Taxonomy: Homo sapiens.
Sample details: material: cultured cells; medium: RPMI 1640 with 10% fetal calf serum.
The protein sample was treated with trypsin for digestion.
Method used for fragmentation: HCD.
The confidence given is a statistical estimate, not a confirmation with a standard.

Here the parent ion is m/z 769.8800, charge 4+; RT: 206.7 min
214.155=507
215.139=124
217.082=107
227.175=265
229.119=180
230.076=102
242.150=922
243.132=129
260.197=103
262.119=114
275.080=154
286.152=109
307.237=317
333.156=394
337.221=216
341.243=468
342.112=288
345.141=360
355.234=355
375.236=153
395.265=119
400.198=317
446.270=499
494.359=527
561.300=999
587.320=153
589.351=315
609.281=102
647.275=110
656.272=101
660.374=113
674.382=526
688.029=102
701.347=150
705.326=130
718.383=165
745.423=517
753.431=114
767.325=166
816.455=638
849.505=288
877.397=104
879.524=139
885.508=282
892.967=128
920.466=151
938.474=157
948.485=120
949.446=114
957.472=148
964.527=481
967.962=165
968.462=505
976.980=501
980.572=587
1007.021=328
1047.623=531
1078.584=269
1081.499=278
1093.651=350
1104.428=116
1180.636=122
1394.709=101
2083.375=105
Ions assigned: y3 (375.236), y4 (446.270), y5 (561.300), y6 (674.382), y7 (745.423), y8 (816.455), y17++ (892.967), y18++ (957.472), y19++ (1007.021), b2 (286.152), b3 (400.198), b19++ (1081.499), y18-H2O++ (948.485)
First choice: VWNVAEN(+0.98)SYVETLFGHQDAVAALDALSR - 80%; something unlisted - 20%
Probably co-isolated: QIIPPGFC(+57.02)TNTNDFLSLLEK (3+), giving b2 (242.150), b3 (355.234), y5 (589.351), b7 (753.431), y7 (849.505), y8 (964.527), y12 (1394.709)